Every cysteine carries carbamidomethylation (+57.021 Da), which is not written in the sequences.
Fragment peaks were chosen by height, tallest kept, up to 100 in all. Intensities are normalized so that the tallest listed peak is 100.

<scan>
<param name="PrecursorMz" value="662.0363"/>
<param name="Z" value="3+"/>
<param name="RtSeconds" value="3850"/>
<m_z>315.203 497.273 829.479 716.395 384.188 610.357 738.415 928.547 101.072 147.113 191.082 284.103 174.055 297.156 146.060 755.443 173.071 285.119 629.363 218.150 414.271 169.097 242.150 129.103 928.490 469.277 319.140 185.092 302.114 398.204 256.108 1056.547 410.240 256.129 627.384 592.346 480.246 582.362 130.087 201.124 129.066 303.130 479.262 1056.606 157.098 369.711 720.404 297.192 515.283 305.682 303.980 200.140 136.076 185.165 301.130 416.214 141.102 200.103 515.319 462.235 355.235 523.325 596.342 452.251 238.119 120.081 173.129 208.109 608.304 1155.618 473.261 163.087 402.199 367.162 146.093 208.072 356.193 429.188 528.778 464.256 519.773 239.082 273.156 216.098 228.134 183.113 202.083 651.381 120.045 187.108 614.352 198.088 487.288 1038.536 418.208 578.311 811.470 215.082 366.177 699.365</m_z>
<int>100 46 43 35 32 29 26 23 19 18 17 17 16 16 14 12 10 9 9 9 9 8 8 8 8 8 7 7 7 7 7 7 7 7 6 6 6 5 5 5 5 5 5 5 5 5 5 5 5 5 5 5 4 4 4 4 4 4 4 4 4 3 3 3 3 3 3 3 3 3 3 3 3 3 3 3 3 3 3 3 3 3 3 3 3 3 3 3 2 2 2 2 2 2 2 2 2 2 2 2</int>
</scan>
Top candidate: SPAQILQW[+3.9949]QVLSNTVPAK 90%
Modified residues: oxidation to kynurenine on W8 | Chemical formula: C89H146N24O27 | Taxon: Bos taurus | Order taken from the database: S1-P2
Annotation: 101.072 [imm Q], 129.103 [y(1)-H2O], 130.087 [y(1)-NH3], 141.102 [PA-CO internal], 147.113 [y(1)], 157.098 [a(2)], 169.097 [PA internal], 185.092 [b(2)], 198.088 [NT-H2O internal], 200.103 [AQ internal], 200.140 [y(2)-H2O], 201.124 [y(2)-NH3], 202.083 [SN internal], 216.098 [NT internal], 218.150 [y(2)], 228.134 [a(3)], 238.119 [b(3)-H2O], 242.150 [QI internal], 256.129 [b(3)], 285.119 [SNT-H2O internal], 297.156 [PAQ internal], 297.192 [y(3)-H2O], 303.130 [SNT internal], 315.203 [y(3)], 319.140 [QW[+3.9949] internal], 355.235 [QIL internal], 356.193 [a(4)], 366.177 [b(4)-H2O], 367.162 [b(4)-NH3], 384.188 [b(4)], 402.199 [SNTV internal], 410.240 [PAQI internal], 414.271 [y(4)], 416.214 [LSNT internal], 418.208 [W[+3.9949]QV internal], 469.277 [a(5)], 479.262 [b(5)-H2O], 480.246 [b(5)-NH3], 497.273 [b(5)], 515.319 [y(5)], 523.325 [PAQIL internal], 582.362 [a(6)], 592.346 [b(6)-H2O], 610.357 [b(6)], 629.363 [y(6)], 651.381 [PAQILQ internal], 699.365 [y(7)-NH3], 716.395 [y(7)], 720.404 [b(7)-H2O], 738.415 [b(7)], 811.470 [y(8)-H2O], 829.479 [y(8)], 928.490 [b(8)], 928.547 [y(9)], 1038.536 [b(9)-H2O], 1056.547 [b(9)], 1056.606 [y(10)], 1155.618 [b(10)]

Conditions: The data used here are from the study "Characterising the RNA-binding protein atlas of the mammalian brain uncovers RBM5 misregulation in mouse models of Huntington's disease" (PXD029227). The sample under study is from Mus musculus. The sample: material: brain hemisphere dissociated cells; genotype: wild type (R6/2 littermate); treatment: UV cross-linked (254 nm); extract: oligo(dT) pull-down of RNA-bound peptides; method: Q Exactive HF, C18 nanoLC, DDA. The peptides come from proteins digested with trypsin. Fragmentation method: HCD.